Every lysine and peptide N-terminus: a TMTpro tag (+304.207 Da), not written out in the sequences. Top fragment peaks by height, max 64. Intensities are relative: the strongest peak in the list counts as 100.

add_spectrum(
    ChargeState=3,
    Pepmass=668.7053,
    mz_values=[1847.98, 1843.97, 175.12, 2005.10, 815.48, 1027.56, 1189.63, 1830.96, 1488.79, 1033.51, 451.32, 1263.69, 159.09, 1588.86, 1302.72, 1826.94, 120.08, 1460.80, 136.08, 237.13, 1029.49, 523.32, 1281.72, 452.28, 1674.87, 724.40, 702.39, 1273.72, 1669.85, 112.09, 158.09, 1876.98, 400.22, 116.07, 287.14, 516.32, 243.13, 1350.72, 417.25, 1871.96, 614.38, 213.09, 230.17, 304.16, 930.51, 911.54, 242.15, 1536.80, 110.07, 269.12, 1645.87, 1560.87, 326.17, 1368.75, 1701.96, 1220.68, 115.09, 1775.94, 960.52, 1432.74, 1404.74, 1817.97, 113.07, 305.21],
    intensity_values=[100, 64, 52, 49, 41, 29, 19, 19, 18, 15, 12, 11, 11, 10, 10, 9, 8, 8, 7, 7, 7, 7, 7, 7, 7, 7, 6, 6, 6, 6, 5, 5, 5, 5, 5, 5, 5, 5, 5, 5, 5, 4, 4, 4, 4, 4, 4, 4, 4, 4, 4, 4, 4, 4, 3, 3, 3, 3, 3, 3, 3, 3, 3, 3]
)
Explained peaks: [(175.12, "y(1)"), (304.16, "y(2)"), (417.25, "y(3)"), (516.32, "y(4)"), (702.39, "y(5)"), (815.48, "y(6)"), (930.51, "y(7)"), (1027.56, "y(8)"), (452.28, "b(1)"), (523.32, "b(2)"), (724.40, "b(4)"), (1189.63, "b(8)"), (1302.72, "b(9)"), (1488.79, "b(10)"), (158.09, "y(1)-NH3"), (287.14, "y(2)-NH3"), (400.22, "y(3)-NH3"), (1263.69, "y(10)-NH3"), (1350.72, "y(11)-NH3"), (960.52, "b(6)-NH3"), (1460.80, "a(10)"), (326.17, "int. PDL"), (112.09, "imm(R-NH3)"), (120.08, "imm(F)"), (159.09, "imm(W)"), (305.21, "cleaved tag")]
Candidate: FANSPRPDLWVLER (0.99)
Calculated monoisotopic mass: 2003.0913 Da
Explained intensity: 41%
Cleavages seen: 11 of 13
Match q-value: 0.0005
Measured neutral mass: 2003.094 Da

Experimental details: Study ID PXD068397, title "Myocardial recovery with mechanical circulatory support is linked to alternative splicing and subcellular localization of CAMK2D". Sample source (organism): Homo sapiens. The study seeks molecular signatures of myocardial recovery (reverse remodeling) after left ventricular assist device support in heart failure. Paired pre- and post-LVAD myocardial samples from responders and non-responders, plus non-failing control hearts, were profiled by RNA-seq and TMT proteomics and phosphoproteomics, with follow-up in rodent cardiomyocytes and engineered heart tissues. Proteolytic enzyme: trypsin. Which instrument? Q Exactive HF-X. Fragments with a clear isotope pattern were recalculated as singly charged ions.